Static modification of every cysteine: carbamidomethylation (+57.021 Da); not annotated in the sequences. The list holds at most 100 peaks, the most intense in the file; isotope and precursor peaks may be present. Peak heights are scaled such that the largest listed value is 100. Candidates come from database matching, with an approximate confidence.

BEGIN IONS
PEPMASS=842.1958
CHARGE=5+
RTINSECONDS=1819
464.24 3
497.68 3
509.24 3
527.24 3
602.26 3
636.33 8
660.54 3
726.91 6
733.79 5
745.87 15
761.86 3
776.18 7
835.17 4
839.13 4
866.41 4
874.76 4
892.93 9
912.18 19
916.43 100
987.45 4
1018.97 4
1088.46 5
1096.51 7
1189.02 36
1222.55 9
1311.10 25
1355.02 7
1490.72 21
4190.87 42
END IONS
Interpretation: VTETNPPETADTTTKPEEETAAEHHPPTVTETETASTEK - low
Measured neutral mass: 4205.943 Da
Identified fragments:
464.24 y4
527.24 b5-H2O
636.33 y6
745.87 y14 2+
866.41 y8
1096.51 y10
1311.10 y24 2+
1490.72 y14

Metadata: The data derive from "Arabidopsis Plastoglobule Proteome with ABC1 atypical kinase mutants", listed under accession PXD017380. Material from Arabidopsis thaliana was analysed. Sample details: strain: Col-0; time: 2.5 weeks growth; medium: soil, 16 hour photoperiod. Enzymatic digestion was performed using trypsin. MS instrument: Q Exactive.